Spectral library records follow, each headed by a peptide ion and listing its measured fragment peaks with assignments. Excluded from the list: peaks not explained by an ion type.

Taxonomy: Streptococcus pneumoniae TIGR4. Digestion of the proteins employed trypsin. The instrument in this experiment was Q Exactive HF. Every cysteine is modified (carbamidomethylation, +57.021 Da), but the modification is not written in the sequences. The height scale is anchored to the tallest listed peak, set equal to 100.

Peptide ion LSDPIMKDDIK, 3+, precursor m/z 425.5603
129.102 : 56 y1-H2O
130.088 : 39 y1-NH3
147.113 : 63 y1
173.128 : 19 a2
201.122 : 7 b2
211.144 : 31 internal PI
242.186 : 9 y2-H2O
260.195 : 100 y2
300.119 : 14 internal SDP
326.171 : 5 internal DPI
359.156 : 14 internal KDD
375.224 : 7 y3
413.207 : 9 b4
470.282 : 5 internal PIMK
471.256 : 4 y8-H2O^2+
472.249 : 8 y4-H2O
480.266 : 33 y8^2+
618.348 : 16 y5
700.331 : 46 internal PIMKDD
749.389 : 56 y6
862.473 : 18 y7
959.513 : 14 y8
Chance of being right: 99%